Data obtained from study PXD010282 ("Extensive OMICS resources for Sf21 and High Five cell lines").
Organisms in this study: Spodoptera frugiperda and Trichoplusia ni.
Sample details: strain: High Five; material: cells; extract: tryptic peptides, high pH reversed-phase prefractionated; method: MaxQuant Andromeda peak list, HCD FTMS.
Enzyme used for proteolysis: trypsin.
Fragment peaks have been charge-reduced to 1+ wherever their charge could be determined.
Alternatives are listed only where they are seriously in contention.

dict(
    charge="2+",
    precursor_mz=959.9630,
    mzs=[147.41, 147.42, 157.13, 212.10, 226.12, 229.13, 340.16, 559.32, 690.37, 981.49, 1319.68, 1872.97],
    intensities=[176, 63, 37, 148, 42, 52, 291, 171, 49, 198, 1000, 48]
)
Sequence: EMPNQPQLYQMPSSIR [0.90]
Modifications: none
Elemental formula: C82H131N23O26S2
Monoisotopic mass: 1917.9077 Da
Precursor mass error: +1.9 ppm
Intensity explained: 82%
Protein: Exosome complex component 10 homolog (LOC113502926, A0A7E5WIJ7)
Location: 527-542
Organism: Trichoplusia ni
Measured neutral mass: 1917.911 Da
Stretches of unproven order: E1-Q5, P6-L8, Y9-Q10, P12-R16
Peak annotations: 1319.68 = y(11); 340.16 = int(PNQ); 981.49 = y(8); 559.32 = y(5); 212.10 = int(PN); 690.37 = y(6)